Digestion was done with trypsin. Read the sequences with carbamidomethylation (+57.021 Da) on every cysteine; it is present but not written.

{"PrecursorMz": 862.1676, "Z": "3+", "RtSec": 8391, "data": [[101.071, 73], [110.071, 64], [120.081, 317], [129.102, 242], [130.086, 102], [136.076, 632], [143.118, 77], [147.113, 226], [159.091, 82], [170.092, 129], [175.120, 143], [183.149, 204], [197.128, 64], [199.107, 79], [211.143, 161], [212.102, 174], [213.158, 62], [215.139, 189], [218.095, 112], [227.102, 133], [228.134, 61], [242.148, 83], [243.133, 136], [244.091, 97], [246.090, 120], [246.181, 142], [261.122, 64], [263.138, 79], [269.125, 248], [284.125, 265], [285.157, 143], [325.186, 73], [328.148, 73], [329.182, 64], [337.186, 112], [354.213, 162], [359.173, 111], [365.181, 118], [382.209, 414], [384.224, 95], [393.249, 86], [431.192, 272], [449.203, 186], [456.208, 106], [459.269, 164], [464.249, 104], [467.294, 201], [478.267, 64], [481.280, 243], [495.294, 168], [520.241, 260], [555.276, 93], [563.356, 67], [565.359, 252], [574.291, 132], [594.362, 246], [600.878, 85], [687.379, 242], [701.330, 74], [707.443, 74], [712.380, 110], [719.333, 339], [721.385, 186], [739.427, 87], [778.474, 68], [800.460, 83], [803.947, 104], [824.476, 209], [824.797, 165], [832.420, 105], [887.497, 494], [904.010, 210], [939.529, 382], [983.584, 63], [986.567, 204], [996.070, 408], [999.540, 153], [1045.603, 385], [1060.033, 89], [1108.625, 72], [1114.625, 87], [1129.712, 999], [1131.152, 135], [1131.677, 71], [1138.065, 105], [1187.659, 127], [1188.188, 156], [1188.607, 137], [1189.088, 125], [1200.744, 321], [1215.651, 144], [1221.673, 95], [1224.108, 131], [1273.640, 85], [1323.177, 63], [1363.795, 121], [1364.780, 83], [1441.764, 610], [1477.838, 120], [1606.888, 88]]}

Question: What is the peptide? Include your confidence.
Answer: LPNGLVIASLENYAPLSRIGLFVK
Probability: 99%

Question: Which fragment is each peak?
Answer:
| m/z | ion |
|---|---|
| 120.08 | imm. F |
| 129.10 | y1-H2O |
| 130.09 | y1-NH3 |
| 136.08 | imm. Y |
| 147.11 | y1 |
| 183.15 | a2 |
| 197.13 | y3²⁺ |
| 211.14 | b2 |
| 212.10 | int(PN) |
| 213.16 | int(LV) |
| 215.14 | int(LE-CO) |
| 243.13 | int(LE) |
| 244.09 | int(EN) |
| 246.18 | y2 |
| 269.13 | int(PNG) |
| 285.16 | int(NGL) |
| 325.19 | b3 |
| 354.21 | a4 |
| 365.18 | b4-NH3 |
| 382.21 | b4 |
| 384.22 | int(NGLV) |
| 393.25 | y3 |
| 467.29 | a5 |
| 478.27 | b5-NH3 |
| 495.29 | b5 |
| 520.24 | int(LENY) |
| 563.36 | y5 |
| 565.36 | y10²⁺ |
| 594.36 | b6 |
| 600.88 | y11²⁺ |
| 707.44 | b7 |
| 739.43 | y13²⁺ |
| 778.47 | b8 |
| 803.95 | y14²⁺ |
| 824.48 | y23³⁺ |
| 904.01 | y16²⁺ |
| 939.53 | y17²⁺ |
| 996.07 | y18²⁺ |
| 1045.60 | y19²⁺ |
| 1129.71 | y10 |
| 1187.66 | y22²⁺ |
| 1200.74 | y11 |
| 1221.67 | b12 |
| 1363.80 | y12 |
| 1477.84 | y13 |
| 1606.89 | y14 |